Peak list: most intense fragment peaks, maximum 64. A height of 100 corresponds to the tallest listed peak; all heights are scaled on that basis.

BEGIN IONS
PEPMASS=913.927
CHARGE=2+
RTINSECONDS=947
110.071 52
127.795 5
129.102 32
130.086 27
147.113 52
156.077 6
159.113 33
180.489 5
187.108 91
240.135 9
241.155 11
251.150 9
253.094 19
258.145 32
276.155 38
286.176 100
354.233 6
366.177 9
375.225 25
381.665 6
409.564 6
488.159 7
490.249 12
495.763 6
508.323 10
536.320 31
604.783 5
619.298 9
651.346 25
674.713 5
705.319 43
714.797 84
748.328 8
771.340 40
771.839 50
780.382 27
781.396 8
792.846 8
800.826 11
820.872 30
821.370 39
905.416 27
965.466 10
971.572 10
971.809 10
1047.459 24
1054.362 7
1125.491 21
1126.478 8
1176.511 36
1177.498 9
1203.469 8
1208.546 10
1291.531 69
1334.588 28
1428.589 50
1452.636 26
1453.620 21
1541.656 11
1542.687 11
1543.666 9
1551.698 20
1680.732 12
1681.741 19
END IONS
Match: SVVLHDEGQNEEDVEK, probability 0.99
Formula: C75H119N21O32; Intensity explained: 81%; Bonds covered: 13 of 15; Protein: Exosome complex exonuclease RRP44 (DIS3, Q9Y2L1); Location: 307-322; Taxon: Homo sapiens
Labelled peaks: 110.071 -> imm(H), 129.102 -> y1-H2O, 130.086 -> y1-NH3, 147.113 -> y1, 159.113 -> a2, 187.108 -> b2, 251.150 -> int LH, 253.094 -> int HD, 258.145 -> y2-H2O, 276.155 -> y2, 286.176 -> b3, 366.177 -> int LHD, 375.225 -> y3, 488.159 -> int NEED, 490.249 -> y4, 508.323 -> a5, 536.320 -> b5, 604.783 -> b11++, 619.298 -> y5, 651.346 -> b6, 714.797 -> y12++, 748.328 -> y6, 771.340 -> y13++, 771.839 -> y13++ M+1, 780.382 -> b7, 820.872 -> y14++, 821.370 -> y14++ M+1, 905.416 -> parent-NH3++, 965.466 -> b9, 1047.459 -> y9, 1176.511 -> y10, 1208.546 -> b11, 1291.531 -> y11, 1428.589 -> y12, 1452.636 -> b13, 1541.656 -> y13, 1551.698 -> b14, 1680.732 -> b15, 1681.741 -> b15 M+1

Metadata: The sample comes from Homo sapiens. Conditions of this sample: method: Q Exactive, LC-MS/MS. Note that fragmentation was by HCD.